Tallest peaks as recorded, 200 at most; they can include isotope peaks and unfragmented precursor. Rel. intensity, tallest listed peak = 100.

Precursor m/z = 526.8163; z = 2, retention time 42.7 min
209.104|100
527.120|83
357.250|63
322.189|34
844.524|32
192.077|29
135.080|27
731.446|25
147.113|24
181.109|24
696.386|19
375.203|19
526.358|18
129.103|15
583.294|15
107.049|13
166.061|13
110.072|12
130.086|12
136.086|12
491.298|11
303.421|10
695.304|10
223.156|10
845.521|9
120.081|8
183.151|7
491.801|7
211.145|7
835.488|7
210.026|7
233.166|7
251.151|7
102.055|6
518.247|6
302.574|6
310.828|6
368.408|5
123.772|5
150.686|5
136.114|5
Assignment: AHIFNIPLK
Confidence: secure, 99%
Modified residues: none
Calculated monoisotopic mass: 1051.6179 Da
Mass error: +0.2 ppm
Matched intensity: 62%
Cleavages seen: 6 of 8
Peak labels: 147.113 is y1+; 357.250 is y3+; 731.446 is y6+; 844.524 is y7+; 491.298 is y8++; 209.104 is b2+; 322.189 is b3+; 583.294 is b5+; 696.386 is b6+; 129.103 is y1-H2O+; 130.086 is y1-NH3+; 181.109 is a2+; 183.151 is int IP-CO; 211.145 is int IP; 223.156 is int HI-CO; 251.151 is int HI; 375.203 is int IFN; 110.072 is imm H; 120.081 is imm F; 491.801 is y8++ M+1; 845.521 is y7+ M+1

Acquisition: The proteins had been digested by trypsin. Setup: Q Exactive, HCD.